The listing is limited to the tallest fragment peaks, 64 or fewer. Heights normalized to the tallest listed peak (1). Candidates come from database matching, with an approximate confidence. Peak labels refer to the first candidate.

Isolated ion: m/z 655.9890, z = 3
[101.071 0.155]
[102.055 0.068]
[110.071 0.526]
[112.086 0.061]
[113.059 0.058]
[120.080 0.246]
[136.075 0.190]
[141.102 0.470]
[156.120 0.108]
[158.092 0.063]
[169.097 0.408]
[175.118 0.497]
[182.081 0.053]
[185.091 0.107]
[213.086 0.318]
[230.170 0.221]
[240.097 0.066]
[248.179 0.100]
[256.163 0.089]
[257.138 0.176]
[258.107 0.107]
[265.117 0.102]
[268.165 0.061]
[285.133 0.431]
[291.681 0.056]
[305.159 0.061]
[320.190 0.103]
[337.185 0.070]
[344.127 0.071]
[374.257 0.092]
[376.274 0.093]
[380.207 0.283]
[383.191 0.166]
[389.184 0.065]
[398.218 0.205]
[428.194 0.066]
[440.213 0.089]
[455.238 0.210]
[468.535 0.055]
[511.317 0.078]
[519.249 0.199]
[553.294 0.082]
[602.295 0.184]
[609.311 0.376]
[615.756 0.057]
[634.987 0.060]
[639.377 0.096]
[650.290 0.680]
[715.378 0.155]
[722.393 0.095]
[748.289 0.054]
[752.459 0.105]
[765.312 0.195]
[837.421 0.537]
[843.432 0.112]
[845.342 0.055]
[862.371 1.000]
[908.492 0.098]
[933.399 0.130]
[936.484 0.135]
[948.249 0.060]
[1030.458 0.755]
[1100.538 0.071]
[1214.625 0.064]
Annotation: 175.118 -> y1, 519.249 -> y5, 650.290 -> y6, 765.312 -> y7, 862.371 -> y8, 933.399 -> y9, 1030.458 -> y10, 285.133 -> b2, 398.218 -> b3, 455.238 -> b4, 609.311 -> b6, 305.159 -> b6(2+), 722.393 -> b7, 837.421 -> b8, 936.484 -> b9, 158.092 -> y1-17, 748.289 -> y7-17, 845.342 -> y8-17, 380.207 -> b3-18, 257.138 -> a2, 908.492 -> a9, 141.102 -> int(PA-28), 169.097 -> int(PA), 185.091 -> int(PD-28), 213.086 -> int(PD), 268.165 -> int(IGP), 344.127 -> int(PDM), 383.191 -> int(PGLD), 102.055 -> E immonium, 110.071 -> H immonium, 112.086 -> R-17 immonium, 120.080 -> F immonium
Top hit: HFIGPGLDVPAPDMGTGER [99%]
Elemental formula: C86H132N24O27S | Monoisotopic mass: 1964.9414 Da | Error: +1.9 ppm | Share of listed intensity explained: 74% | Protein: Glutamate dehydrogenase (NEMVEDRAFT_v1g243194, A7S6F3) | Observed mass: 1964.945 Da

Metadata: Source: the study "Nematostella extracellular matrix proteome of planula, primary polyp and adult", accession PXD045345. The sample comes from Nematostella vectensis. Recorded for this sample: material: decellularized mesoglea (extracellular matrix). Digestion enzyme: trypsin. Note that the instrument was Q Exactive.